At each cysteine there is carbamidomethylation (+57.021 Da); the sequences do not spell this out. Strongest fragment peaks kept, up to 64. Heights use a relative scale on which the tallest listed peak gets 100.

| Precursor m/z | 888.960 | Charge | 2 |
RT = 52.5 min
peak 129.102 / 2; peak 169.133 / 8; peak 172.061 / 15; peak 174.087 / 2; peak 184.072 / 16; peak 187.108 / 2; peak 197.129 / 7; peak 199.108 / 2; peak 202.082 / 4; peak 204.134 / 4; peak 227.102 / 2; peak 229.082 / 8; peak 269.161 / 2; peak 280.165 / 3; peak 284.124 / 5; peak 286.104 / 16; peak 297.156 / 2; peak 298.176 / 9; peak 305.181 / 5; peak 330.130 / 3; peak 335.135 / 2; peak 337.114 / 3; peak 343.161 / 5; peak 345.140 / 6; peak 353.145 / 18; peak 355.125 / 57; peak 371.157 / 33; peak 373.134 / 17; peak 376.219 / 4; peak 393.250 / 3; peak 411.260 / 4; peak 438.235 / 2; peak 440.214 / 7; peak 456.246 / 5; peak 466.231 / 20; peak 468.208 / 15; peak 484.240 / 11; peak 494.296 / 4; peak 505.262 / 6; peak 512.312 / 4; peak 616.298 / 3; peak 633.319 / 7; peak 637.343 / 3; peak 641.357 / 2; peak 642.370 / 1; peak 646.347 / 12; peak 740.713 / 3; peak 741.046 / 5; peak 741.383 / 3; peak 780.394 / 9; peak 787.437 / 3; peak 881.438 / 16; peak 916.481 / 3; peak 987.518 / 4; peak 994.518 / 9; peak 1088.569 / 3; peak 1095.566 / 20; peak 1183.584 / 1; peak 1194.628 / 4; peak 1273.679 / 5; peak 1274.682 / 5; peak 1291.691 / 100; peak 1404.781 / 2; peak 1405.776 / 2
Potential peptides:
  [Acetyl]-EGGSIPVTLTFQEATGK (strong)
Calculated mass: 1775.8941 Da | Protein: Cytosolic non-specific dipeptidase (CNDP2, Q96KP4) | Protein's organism: Homo sapiens | Measured neutral mass: 1775.905 Da | Order taken from the database: G16-K17
Assigned peaks: 129.102 is y1-H2O, 169.133 is internal-PV-CO, 172.061 is b1, 184.072 is internal-GGS-H2O, 187.108 is y2-NH3, 197.129 is internal-PV, 202.082 is internal-GGS, 204.134 is y2, 229.082 is b2, 280.165 is internal-SIP-H2O, 286.104 is b3, 298.176 is internal-SIP, 305.181 is y3, 345.140 is a4, 355.125 is b4-H2O, 373.134 is b4, 376.219 is y4, 411.260 is internal-IPVT, 468.208 is b5-H2O, 505.262 is y5, 616.298 is y6-NH3, 633.319 is y6, 637.343 is y12-H2O++, 646.347 is y12++, 780.394 is y7, 881.438 is y8, 994.518 is y9, 1095.566 is y10, 1194.628 is y11, 1273.679 is y12-H2O, 1274.682 is y12-H2O M+1, 1291.691 is y12, 1404.781 is y13, 1405.776 is y13 M+1

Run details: Sample source (organism): Homo sapiens. Cleavage enzyme: trypsin. Method used for fragmentation: HCD.